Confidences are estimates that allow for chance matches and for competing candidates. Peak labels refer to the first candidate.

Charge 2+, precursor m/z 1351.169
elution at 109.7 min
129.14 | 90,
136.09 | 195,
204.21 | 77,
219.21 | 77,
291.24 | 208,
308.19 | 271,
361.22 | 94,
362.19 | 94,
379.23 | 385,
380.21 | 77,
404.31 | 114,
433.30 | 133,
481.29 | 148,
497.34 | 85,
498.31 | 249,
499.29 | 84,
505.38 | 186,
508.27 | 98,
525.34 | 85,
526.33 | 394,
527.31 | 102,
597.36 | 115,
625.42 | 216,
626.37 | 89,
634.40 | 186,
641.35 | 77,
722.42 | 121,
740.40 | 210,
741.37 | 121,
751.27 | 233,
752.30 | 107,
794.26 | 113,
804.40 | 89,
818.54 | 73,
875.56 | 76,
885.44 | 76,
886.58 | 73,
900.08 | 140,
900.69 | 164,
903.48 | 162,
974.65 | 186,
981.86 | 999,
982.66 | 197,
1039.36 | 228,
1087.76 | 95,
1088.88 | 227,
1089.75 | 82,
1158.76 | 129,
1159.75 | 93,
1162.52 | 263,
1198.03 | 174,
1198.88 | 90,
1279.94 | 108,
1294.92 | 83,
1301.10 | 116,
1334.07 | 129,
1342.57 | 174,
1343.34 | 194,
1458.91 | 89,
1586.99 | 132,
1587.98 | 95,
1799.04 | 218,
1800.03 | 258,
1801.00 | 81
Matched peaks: {"y2 +GK": 204.21, "y3 +S": 291.24, "y4 +L": 404.31, "y5 +T": 505.38, "y6 +E": 634.40, "y8 +AI": 818.54, "y9 +R": 974.65, "y10 +I": 1087.76, "y11 +A": 1158.76, "y13 +NW": 1458.91, "y14 +Q": 1586.99, "y14 2+": 794.26, "y16 +PD": 1799.04, "y16 2+": 900.08, "y17 2+ +Y": 981.86, "y18 2+ +D": 1039.36, "y19 2+ +V": 1088.88, "b3 +SGY": 308.19, "b4 +A": 379.23, "b5 +F": 526.33, "b6 +V": 625.42, "b7 +D": 740.40, "b8 +Y": 903.48, "y1-H2O": 129.14, "b4-H2O": 361.22, "b5-H2O": 508.27, "b7-H2O": 722.42, "b8-H2O": 885.44, "a5": 498.31, "a6": 597.36, "a8": 875.56, "prec-H2O 2+": 1342.57, "Imm-Y": 136.09, "b4 M+1": 380.21, "b5 M+1": 527.31, "b6 M+1": 626.37, "b7 M+1": 741.37, "y11 M+1": 1159.75, "y14 M+1": 1587.98, "y16 M+1": 1800.03}
Best hit: SGYAFVDYPDQNWAIRAIETLSGK
ID confidence: 99%
Next best: none
Mods: none | Elemental formula: C123H181N31O38 | Intensity explained: 71% | Bond coverage: 17 of 23 | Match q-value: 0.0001 | Protein match: Insulin-like growth factor 2 mRNA-binding protein 2 (IGF2BP2, Q9Y6M1) | Residues: 38-61 | Precursor neutral mass: 2700.323 Da | Order not shown by the fragments: S1-Y3, P9-D10, N12-W13, A17-I18, G23-K24

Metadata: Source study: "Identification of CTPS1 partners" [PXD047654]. The sample derives from Homo sapiens. Recorded for this sample: strain: HEK293T; material: cells; extract: GFP-Trap immunoprecipitate, on-bead tryptic digest. Digestion: trypsin. Precursors were fragmented using HCD; instrument: Orbitrap Fusion. Fragment m/z values are accurate only to about 0.5.